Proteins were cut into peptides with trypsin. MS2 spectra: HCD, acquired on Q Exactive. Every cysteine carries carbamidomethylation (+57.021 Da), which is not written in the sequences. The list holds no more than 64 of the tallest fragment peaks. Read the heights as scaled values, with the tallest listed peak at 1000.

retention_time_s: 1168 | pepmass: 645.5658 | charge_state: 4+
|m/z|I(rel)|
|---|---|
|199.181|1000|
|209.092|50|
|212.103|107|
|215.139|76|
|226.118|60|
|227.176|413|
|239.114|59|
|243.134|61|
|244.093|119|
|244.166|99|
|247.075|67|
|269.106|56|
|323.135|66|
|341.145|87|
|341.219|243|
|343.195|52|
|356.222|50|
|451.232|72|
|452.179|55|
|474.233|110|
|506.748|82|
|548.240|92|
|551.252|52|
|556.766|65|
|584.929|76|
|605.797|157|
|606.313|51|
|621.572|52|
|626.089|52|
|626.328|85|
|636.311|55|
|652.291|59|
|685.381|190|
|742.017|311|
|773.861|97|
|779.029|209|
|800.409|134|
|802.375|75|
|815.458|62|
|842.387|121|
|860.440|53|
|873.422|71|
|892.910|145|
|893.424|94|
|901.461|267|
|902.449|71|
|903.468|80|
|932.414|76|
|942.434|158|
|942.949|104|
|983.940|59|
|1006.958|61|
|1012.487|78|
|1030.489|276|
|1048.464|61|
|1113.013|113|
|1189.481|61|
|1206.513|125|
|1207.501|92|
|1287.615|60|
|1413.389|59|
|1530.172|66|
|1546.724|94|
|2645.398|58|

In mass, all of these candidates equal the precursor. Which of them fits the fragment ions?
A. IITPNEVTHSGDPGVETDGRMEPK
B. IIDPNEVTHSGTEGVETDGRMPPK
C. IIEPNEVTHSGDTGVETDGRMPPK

IIEPNEVTHSGDTGVETDGRMPPK, option C.

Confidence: 99%
Annotated peaks:
199.181 → a2
212.103 → int PN
215.139 → int IE-CO
227.176 → b2
239.114 → int TH
243.134 → int IE
244.093 → int NE
244.166 → y2
323.135 → int EPN-H2O
341.145 → int EPN
341.219 → y3
343.195 → y6++
356.222 → b3
451.232 → y8++
506.748 → y9-H2O++
556.766 → y10-NH3++
685.381 → y6
742.017 → y21+++
773.861 → y15++
800.409 → y7
842.387 → y16++
892.910 → y17++
901.461 → y8
942.434 → y18++
1006.958 → y19++
1012.487 → y9-H2O
1030.489 → y9
1287.615 → y12
1546.724 → y15